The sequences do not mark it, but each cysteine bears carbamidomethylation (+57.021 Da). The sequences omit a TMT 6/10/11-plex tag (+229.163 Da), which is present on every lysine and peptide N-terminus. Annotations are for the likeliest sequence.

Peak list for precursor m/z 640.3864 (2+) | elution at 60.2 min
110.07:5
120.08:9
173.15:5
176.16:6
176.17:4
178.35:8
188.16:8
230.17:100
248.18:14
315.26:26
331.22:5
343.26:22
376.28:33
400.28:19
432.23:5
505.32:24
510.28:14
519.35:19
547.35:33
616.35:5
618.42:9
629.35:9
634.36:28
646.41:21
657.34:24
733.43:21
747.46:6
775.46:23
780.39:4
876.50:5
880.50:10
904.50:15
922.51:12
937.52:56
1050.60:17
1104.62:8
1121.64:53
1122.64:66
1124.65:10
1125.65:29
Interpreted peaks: 376.28 y1, 505.32 y2, 634.36 y3, 733.43 y4, 880.50 y5, 937.52 y6, 343.26 b1, 400.28 b2, 547.35 b3, 646.41 b4, 775.46 b5, 904.50 b6, 616.35 y3-H2O, 315.26 a1, 519.35 a3, 618.42 a4, 747.46 a5, 876.50 a6, 120.08 Imm-F, 230.17 tag ion
Plausible peptides:
  IGFVEEK - 99%
Modified residues: only the fixed ones
Molecular formula: C54[13C]8H100N10[15N]2O16
Matched intensity: 61%
Cleavages seen: 6 of 6
Observed mass: 1278.758 Da
Termini: one end was not made by the enzyme

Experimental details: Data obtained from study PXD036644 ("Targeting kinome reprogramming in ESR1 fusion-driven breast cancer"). The study's record names Homo sapiens and Mus musculus. The proteins had been digested by trypsin. The instrument was LTQ Orbitrap, and the fragmentation method was HCD.